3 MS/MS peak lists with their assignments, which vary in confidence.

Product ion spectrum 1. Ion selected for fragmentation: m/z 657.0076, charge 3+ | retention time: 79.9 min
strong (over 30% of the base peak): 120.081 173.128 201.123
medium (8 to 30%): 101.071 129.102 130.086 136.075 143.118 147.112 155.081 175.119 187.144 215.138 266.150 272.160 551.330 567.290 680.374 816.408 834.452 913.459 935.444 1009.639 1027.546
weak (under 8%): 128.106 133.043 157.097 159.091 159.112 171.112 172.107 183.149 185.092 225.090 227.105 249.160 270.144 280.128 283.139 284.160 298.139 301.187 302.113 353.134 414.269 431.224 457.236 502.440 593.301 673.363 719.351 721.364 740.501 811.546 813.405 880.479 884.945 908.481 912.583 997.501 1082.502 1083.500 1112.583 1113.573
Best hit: GPPGIPGPPGVRGMDGPQGPK picked at isotope +1 - tentative
Peak assignments: 147.112 y1; 301.187 y3; 155.081 b2; 673.363 b8; 129.102 y1-H2O; 130.086 y1-NH3; 284.160 y3-NH3; 908.481 b11-H2O; 101.071 Imm-Q

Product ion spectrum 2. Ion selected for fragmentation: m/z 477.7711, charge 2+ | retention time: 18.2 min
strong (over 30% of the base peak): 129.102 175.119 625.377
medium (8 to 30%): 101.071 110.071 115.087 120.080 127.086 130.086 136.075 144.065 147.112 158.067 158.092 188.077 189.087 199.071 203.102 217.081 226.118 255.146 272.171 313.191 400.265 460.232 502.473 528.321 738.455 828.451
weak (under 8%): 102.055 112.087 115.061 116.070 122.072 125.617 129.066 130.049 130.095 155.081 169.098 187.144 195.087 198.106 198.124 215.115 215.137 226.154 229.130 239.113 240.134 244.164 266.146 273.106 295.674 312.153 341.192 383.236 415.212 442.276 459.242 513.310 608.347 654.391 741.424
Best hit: DTLPQKPR - firm
PTMs: none | Calculated monoisotopic mass: 953.5294 Da | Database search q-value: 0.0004 | Order taken from the database: D1-T2
Peak assignments: 175.119 y1; 272.171 y2; 400.265 y3; 528.321 y4; 625.377 y5; 313.191 y5++; 738.455 y6; 217.081 b2; 158.092 y1-NH3; 255.146 y2-NH3; 383.236 y3-NH3; 608.347 y5-NH3; 199.071 b2-H2O; 312.153 b3-H2O; 189.087 a2; 187.144 internal-TL-CO; 198.124 internal-PQ-CO; 215.137 internal-TL; 226.118 internal-PQ; 226.154 internal-KP; 101.071 Imm-Q; 112.087 Imm-R-NH3

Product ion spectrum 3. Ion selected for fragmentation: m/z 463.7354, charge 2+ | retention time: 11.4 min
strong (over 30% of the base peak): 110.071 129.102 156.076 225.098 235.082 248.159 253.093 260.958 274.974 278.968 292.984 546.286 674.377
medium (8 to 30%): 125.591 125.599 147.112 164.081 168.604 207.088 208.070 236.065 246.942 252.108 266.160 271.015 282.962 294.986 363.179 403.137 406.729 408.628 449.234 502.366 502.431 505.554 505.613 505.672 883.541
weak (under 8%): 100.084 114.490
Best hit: DHKPSNTK - firm
PTMs: none | Calculated monoisotopic mass: 925.4617 Da | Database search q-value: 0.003 | Order taken from the database: D1-H2, S5-N6
Peak assignments: 147.112 y1; 248.159 y2; 449.234 y4; 546.286 y5; 674.377 y6; 253.093 b2; 129.102 y1-H2O; 235.082 b2-H2O; 363.179 b3-H2O; 225.098 a2; 110.071 Imm-H

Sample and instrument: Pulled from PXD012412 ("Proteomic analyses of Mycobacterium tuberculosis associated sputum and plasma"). Species listed for the study: Mycobacterium tuberculosis and Homo sapiens. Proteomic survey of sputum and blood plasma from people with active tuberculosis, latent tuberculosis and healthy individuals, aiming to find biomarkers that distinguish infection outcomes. Protein cleavage by trypsin. How were the spectra acquired? On Q Exactive, using HCD.